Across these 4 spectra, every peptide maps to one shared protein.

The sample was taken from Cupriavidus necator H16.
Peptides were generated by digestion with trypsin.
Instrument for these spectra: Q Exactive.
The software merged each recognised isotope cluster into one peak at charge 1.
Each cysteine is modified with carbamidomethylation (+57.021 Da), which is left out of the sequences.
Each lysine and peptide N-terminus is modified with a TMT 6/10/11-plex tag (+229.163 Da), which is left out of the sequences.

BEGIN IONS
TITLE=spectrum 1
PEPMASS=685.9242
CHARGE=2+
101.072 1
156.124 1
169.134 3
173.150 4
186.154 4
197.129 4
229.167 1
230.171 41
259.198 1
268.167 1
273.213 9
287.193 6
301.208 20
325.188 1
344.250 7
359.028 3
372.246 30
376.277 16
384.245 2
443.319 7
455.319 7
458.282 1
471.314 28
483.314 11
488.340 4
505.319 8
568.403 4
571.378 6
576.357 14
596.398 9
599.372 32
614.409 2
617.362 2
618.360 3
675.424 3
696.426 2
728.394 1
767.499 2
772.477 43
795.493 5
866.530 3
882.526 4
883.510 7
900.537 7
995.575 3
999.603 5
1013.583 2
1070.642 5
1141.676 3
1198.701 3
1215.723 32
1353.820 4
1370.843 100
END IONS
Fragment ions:
376.277	y(1) +K
505.319	y(2) +E
576.357	y(3) +A
675.424	y(4) +V
772.477	y(5) +P
900.537	y(6) +Q
999.603	y(7) +V
1070.642	y(8) +A
301.208	b(1) +A
372.246	b(2) +A
471.314	b(3) +V
599.372	b(4) +Q
696.426	b(5) +P
795.493	b(6) +V
866.530	b(7) +A
995.575	b(8) +E
882.526	y(6)-H2O
883.510	y(6)-NH3
273.213	a(1)
344.250	a(2)
443.319	a(3)
571.378	a(4)
767.499	a(6)
1370.843	parent
169.134	internal-PV-CO
197.129	internal-PV
268.167	internal-PVA
325.188	internal-VQP
101.072	imm Q
230.171	cleaved tag
Sequence: AAVQPVAEK - high

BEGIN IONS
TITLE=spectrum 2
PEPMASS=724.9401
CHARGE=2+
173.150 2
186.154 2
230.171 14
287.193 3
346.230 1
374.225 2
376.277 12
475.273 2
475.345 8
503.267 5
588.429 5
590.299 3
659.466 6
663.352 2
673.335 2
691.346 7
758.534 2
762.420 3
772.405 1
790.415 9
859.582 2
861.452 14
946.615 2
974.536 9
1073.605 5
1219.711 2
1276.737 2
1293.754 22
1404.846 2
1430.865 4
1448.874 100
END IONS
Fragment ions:
376.277	y(1) +K
475.345	y(2) +V
588.429	y(3) +I
659.466	y(4) +A
758.534	y(5) +V
859.582	y(6) +T
946.615	y(7) +S
287.193	b(1) +G
374.225	b(2) +S
503.267	b(3) +E
590.299	b(4) +S
691.346	b(5) +T
790.415	b(6) +V
861.452	b(7) +A
974.536	b(8) +I
1073.605	b(9) +V
673.335	b(5)-H2O
772.405	b(6)-H2O
346.230	a(2)
475.273	a(3)
663.352	a(5)
762.420	a(6)
1448.874	parent
230.171	cleaved tag
Sequence: GSESTVAIVK - high

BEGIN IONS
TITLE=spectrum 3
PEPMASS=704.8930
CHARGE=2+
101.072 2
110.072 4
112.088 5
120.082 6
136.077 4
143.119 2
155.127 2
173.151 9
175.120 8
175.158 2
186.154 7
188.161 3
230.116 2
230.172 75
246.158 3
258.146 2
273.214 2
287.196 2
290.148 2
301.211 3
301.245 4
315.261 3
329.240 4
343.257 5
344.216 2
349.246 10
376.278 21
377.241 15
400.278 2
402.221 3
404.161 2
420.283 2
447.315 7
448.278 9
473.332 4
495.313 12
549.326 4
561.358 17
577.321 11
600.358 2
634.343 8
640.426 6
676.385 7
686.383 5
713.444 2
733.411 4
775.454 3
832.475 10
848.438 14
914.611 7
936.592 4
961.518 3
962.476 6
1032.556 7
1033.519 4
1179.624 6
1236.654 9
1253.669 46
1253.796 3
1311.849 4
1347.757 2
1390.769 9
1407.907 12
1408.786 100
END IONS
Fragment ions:
376.278	y(1) +K
447.315	y(2) +A
561.358	y(3) +N
676.385	y(4) +D
775.454	y(5) +V
832.475	y(6) +G
961.518	y(7) +E
1032.556	y(8) +A
377.241	b(1) +F
448.278	b(2) +A
577.321	b(3) +E
634.343	b(4) +G
733.411	b(5) +V
848.438	b(6) +D
962.476	b(7) +N
1033.519	b(8) +A
349.246	a(1)
420.283	a(2)
549.326	a(3)
1408.786	parent
120.082	imm F
230.172	cleaved tag
Sequence: FAEGVDNAK - high

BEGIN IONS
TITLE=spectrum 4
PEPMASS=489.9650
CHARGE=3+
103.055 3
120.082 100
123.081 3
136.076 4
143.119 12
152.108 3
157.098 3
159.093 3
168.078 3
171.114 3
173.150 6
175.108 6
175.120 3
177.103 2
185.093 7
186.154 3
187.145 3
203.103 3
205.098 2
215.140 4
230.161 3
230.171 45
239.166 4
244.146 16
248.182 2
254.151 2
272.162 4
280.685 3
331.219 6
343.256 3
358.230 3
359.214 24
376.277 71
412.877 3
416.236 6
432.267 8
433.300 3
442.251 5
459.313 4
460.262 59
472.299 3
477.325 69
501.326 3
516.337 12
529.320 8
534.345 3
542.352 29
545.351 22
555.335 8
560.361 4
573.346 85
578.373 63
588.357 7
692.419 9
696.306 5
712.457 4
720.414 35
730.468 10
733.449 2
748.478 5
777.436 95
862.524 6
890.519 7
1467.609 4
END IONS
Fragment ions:
376.277	y(1) +K
477.325	y(2) +T
239.166	y(2)^2
578.373	y(3) +T
748.478	y(5) +GL
359.214	b(1) +E
460.262	b(2) +T
573.346	b(3) +L
720.414	b(4) +F
777.436	b(5) +G
890.519	b(6) +L
459.313	y(2)-H2O
230.161	y(2)-H2O^2
560.361	y(3)-H2O
280.685	y(3)-H2O^2
730.468	y(5)-H2O
442.251	b(2)-H2O
331.219	a(1)
432.267	a(2)
545.351	a(3)
692.419	a(4)
862.524	a(6)
143.119	internal-GL-CO
171.114	internal-GL
175.108	internal-TT-CO
177.103	internal-FG-CO
185.093	internal-TT-H2O
187.145	internal-TL-CO
203.103	internal-TT
205.098	internal-FG
215.140	internal-TL
254.151	internal-GLT-H2O
272.162	internal-GLT
120.082	imm F
230.171	cleaved tag
Sequence: ETLFGLTTK - high

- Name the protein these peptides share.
  Phasin (phaP1, Q0KBV4).

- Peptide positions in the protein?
  ETLFGLTTK (17-25), FAEGVDNAK (45-53), AAVQPVAEK (70-78), GSESTVAIVK (126-135).

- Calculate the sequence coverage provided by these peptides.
  Covered: 37 of 192 residues = 19%.